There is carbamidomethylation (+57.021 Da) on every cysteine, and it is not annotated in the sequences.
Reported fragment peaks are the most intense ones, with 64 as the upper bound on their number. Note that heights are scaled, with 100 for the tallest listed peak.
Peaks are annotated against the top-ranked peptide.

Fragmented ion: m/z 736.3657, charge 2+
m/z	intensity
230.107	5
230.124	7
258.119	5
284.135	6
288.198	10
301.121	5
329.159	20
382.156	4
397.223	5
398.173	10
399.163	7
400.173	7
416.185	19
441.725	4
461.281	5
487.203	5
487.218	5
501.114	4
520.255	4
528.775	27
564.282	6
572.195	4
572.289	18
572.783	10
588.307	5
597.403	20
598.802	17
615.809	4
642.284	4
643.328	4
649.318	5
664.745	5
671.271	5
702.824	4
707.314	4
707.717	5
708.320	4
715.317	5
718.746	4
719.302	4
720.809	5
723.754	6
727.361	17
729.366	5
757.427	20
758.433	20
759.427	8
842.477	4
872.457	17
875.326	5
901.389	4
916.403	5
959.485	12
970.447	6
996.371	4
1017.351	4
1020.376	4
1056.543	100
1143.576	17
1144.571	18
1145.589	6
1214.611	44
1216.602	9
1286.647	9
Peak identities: y2 = 288.198, y5 = 597.403, y6 = 757.427, y7 = 872.457, y8 = 959.485, y9 = 1056.543, y9++ = 528.775, y10 = 1143.576, y10++ = 572.289, y11 = 1214.611, y12++ = 643.328, b2 = 258.119, b3 = 329.159, b4 = 416.185, b8 = 875.326, y9-NH3++ = 520.255, y11-H2O++ = 598.802, b4-H2O = 398.173, a2 = 230.124, prec-H2O++ = 727.361, y10 isotope = 1144.571
Call: WAASPSDCPLVLR
Est. probability: 99%
Theoretical neutral mass: 1470.7289 Da | Mass error: -8.2 ppm | Bond coverage: 9 of 12 | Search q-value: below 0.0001 | Precursor neutral mass: 1470.717 Da

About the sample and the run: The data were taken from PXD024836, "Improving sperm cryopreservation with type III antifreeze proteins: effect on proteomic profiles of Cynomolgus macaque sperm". Sample details: organism: Macaca fascicularis; material: sperm. Digestion of the proteins employed trypsin. What were the spectra measured on? timsTOF Pro.